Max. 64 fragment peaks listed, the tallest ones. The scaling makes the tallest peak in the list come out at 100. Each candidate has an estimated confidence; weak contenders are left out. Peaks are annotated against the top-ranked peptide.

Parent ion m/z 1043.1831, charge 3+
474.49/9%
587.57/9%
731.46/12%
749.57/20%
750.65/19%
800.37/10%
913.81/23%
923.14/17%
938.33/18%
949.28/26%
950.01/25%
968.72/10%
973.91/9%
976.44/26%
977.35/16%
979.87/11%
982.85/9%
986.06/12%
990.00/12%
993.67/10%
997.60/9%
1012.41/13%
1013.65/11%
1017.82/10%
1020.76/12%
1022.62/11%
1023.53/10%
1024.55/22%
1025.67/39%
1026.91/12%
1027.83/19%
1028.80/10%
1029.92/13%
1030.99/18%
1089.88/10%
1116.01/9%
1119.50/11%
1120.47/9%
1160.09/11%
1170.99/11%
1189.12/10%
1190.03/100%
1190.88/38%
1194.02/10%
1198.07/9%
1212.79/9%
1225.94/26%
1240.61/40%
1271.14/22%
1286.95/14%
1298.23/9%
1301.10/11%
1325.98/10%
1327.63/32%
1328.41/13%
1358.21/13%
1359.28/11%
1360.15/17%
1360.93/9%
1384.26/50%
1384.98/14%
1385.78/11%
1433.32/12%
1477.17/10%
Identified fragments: [(474.49, "y3"), (587.57, "y4"), (749.57, "b8"), (913.81, "y6"), (1025.67, "y7-NH3"), (1190.03, "b22^2"), (1240.61, "y20^2"), (1286.95, "y9"), (1325.98, "y22^2"), (1327.63, "b24^2"), (1384.26, "b25^2")]
Candidates, best first:
#1 GVFSSGITPPLIEADQ(deam)EVDEEYYLLWR 80%
Observed mass: 3126.527 Da

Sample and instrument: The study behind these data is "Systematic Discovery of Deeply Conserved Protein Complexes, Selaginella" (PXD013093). Sampled organism(s): Selaginella moellendorffii. Sample conditions: run type: fraction series; material: green tissue; extract: native protein extract, size exclusion chromatography; fraction: SEC fraction 26. The peptides come from proteins digested with trypsin. Instrument: Orbitrap Fusion Lumos. Low-resolution MS/MS; allow 0.5 m/z on fragment masses.